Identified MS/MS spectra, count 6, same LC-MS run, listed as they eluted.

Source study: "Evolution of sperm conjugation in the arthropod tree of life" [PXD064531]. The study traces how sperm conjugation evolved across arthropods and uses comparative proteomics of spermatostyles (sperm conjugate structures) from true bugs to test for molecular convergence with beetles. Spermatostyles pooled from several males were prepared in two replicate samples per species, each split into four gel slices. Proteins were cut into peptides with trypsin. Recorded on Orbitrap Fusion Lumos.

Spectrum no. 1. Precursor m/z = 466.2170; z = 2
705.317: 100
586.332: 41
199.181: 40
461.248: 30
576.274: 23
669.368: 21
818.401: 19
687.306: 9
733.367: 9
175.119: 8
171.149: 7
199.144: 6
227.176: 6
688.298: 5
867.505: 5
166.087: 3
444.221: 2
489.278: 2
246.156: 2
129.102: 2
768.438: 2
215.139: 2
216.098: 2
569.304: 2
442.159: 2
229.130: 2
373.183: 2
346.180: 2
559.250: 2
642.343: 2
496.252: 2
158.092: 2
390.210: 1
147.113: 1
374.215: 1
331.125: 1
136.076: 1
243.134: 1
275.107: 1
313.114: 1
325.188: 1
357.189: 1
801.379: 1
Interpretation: QGSYSYAR (fairly high)
Matched intensity: 4%
Cleavages seen: 3 of 7
Neutral mass: 930.419 Da
Residues whose order the peaks leave open: Q1-Y4, S5-Y6
Fragment assignments:
175.119 y1
246.156 y2
229.130 y2-NH3
496.252 y4
158.092 a2
136.076 immonium Y
Likely co-fragmented peptide: LIEDSQAR (2+, m/z 466.25): b2 227.176, y3 374.215, y4 461.248, y5 576.274, y6 705.317, y7 818.401

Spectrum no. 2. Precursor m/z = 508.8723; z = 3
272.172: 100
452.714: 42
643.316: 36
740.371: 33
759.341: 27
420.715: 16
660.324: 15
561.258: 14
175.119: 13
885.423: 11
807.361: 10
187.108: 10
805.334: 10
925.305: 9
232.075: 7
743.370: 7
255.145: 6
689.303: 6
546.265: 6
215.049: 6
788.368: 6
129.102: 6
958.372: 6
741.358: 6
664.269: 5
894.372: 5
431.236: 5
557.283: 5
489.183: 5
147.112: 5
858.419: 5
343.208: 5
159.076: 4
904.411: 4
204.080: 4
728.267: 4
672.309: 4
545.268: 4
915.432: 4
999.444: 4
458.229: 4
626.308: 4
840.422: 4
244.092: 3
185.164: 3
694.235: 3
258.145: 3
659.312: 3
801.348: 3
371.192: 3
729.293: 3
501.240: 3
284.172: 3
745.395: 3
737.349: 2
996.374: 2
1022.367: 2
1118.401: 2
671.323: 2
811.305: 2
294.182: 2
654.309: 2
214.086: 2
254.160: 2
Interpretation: AC[+57.0215]FM[+15.9949]HM[+15.9949]DVNDPR (high)
Matched intensity: 26%
Cleavages seen: 5 of 11
Neutral mass: 1523.595 Da
Residues whose order the peaks leave open: A1-C2, F3-D7, N9-D10
Fragment assignments:
272.172 y2
175.119 y1
925.305 b7
232.075 b2
255.145 y2-NH3
204.080 a2
501.240 y4
254.160 y2-H2O

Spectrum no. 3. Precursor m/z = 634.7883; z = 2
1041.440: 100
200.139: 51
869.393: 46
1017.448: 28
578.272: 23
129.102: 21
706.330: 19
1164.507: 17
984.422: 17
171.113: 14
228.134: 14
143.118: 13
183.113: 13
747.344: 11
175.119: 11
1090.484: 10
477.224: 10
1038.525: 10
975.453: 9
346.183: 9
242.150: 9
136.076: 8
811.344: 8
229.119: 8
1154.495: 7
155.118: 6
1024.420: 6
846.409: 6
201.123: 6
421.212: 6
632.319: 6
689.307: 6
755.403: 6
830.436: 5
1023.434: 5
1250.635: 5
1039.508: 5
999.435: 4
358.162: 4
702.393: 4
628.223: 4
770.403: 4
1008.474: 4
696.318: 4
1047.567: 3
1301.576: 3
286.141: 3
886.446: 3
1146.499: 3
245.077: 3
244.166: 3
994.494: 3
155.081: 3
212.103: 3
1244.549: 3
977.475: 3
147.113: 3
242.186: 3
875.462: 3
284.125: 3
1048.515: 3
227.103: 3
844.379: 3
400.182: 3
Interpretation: NLGDYQTMGNR (high)
Matched intensity: 56%
Cleavages seen: 8 of 10
Neutral mass: 1267.562 Da
Residues whose order the peaks leave open: N1-L2, G9-N10
Fragment assignments:
1041.440 y9
200.139 a2
869.393 y7
578.272 y5
706.330 y6
984.422 y8
171.113 internal LG
228.134 b2
143.118 internal LG-CO
175.119 y1
477.224 y4
346.183 y3
136.076 immonium Y
1024.420 y9-NH3
689.307 y6-NH3
1023.434 y9-H2O
286.141 internal LGD
400.182 b4

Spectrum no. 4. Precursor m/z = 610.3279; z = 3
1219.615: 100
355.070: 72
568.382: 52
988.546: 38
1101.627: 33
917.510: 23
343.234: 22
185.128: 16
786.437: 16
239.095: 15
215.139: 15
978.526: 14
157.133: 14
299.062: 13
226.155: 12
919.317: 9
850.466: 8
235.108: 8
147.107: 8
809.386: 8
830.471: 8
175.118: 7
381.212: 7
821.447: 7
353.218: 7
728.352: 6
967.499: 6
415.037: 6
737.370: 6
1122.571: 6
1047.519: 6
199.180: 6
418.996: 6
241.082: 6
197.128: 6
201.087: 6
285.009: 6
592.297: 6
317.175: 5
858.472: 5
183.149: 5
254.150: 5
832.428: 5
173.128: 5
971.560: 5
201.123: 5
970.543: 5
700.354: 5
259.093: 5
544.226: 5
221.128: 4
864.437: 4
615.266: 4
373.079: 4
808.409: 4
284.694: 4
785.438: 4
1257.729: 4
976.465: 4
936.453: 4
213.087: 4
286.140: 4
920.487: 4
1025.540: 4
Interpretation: IAEEEGVIASFDPKPVK (high)
Matched intensity: 32%
Cleavages seen: 8 of 16
Neutral mass: 1827.962 Da
Residues whose order the peaks leave open: I1-A2, G6-V7, F11-D12, P13-K14, P15-K17
Fragment assignments:
568.382 y5
988.546 y9
1101.627 y10
917.510 y8
343.234 y3
185.128 b2
157.133 a2
830.471 y7
728.352 b7
970.543 y9-H2O
700.354 a7
284.694 y5^2+
1257.729 y12
286.140 internal EGV

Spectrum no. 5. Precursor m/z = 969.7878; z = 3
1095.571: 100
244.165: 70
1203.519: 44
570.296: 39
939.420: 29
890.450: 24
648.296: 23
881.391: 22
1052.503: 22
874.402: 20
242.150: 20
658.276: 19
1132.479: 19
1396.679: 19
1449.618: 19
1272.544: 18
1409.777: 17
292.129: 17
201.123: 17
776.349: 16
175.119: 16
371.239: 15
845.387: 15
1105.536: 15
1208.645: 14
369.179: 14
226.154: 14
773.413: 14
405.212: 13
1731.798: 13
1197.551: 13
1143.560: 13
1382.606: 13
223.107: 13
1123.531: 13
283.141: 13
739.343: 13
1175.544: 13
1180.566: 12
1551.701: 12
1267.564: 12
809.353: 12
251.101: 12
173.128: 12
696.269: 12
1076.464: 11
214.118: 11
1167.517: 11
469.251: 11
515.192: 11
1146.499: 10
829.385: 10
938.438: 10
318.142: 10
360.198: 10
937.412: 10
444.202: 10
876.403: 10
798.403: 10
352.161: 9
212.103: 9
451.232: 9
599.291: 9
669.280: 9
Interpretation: GYSIC[+57.0215]HGVSGNAYTFLQLYQMTGDPK (fairly high)
Matched intensity: 26%
Cleavages seen: 8 of 25
Neutral mass: 2906.342 Da
Residues whose order the peaks leave open: G1-N11, Y13-L16, M21-D24, P25-K26
Fragment assignments:
244.165 y2
1203.519 b12
939.420 y8
648.296 y6
1052.503 y9
1132.479 b11
1449.618 b14-H2O
776.349 y7
226.154 y2-H2O
405.212 internal QLY
1180.566 y10

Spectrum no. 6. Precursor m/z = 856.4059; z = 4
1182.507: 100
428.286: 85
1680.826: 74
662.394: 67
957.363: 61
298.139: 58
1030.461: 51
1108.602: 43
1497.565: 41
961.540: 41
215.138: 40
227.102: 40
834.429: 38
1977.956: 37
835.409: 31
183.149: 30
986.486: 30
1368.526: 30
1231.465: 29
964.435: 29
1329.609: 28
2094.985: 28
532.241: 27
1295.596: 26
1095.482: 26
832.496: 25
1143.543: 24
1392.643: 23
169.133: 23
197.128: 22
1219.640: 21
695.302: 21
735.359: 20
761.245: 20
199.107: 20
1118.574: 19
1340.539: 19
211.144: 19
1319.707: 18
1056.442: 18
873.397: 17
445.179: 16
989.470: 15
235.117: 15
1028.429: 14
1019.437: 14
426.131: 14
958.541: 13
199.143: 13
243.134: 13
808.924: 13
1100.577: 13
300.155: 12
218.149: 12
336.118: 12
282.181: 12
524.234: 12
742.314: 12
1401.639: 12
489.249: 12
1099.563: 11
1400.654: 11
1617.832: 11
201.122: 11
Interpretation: ELPVYGDYM[+15.9949]DVFPEAPEAM[+15.9949]QFEGLPHPLAK (fairly high)
Matched intensity: 38%
Cleavages seen: 9 of 29
Neutral mass: 3421.594 Da
Residues whose order the peaks leave open: E1-L2, P3-F12, P13-A15, P16-Q20, G23-L24, P25-H26, P27-L28, A29-K30
Fragment assignments:
428.286 y4
1680.826 y15
662.394 y6
298.139 internal PEA
1108.602 y10
961.540 y9
215.138 a2
1977.956 y18
832.496 y8
1219.640 y11-NH3
695.302 internal PVYGDY
1319.707 y12-CH4SO
989.470 y18^2+
426.131 internal DYM[+15.9949]
243.134 b2
300.155 internal EGL
218.149 y2
336.118 internal YGD
282.181 internal PLA
524.234 internal PEAPE
201.122 y2-NH3